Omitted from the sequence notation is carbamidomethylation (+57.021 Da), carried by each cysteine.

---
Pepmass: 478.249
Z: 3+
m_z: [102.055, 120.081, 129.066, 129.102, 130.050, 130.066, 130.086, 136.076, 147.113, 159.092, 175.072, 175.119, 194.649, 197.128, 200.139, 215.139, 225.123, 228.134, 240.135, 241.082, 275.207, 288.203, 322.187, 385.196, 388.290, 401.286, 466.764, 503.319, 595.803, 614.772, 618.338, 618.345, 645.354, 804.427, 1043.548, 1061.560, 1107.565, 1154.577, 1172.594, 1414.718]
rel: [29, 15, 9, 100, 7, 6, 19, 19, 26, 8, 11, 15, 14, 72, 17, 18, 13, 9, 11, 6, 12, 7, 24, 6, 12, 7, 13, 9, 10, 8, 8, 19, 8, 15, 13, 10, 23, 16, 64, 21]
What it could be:
1) ELEEKWDDLKK, 0.99
Molecular formula: C64H101N15O22 | Cleavages seen: 9 of 10 | From protein: Spectrin beta chain (NEMVEDRAFT_v1g165235, A7S1C0) | Protein positions: 1549-1559 | Organism: Nematostella vectensis | Observed mass: 1431.725 Da | Order not shown by the fragments: E1-L2
Matched peaks:
147.113	y1
275.207	y2
388.290	y3
194.649	y3^2
503.319	y4
618.345	y5
804.427	y6
466.764	y7^2
1061.560	y8
595.803	y9^2
129.102	y1-H2O
130.086	y1-NH3
1043.548	y8-H2O
1172.594	y9-H2O
225.123	b2-H2O
102.055	a1
215.139	a2
159.092	imm(W)

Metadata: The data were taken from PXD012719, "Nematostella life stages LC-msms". This sample is of Nematostella vectensis origin. Protein digestion was performed with trypsin. Instrument used: Q Exactive. Where isotope peaks gave a fragment's charge, it was converted to its singly charged m/z.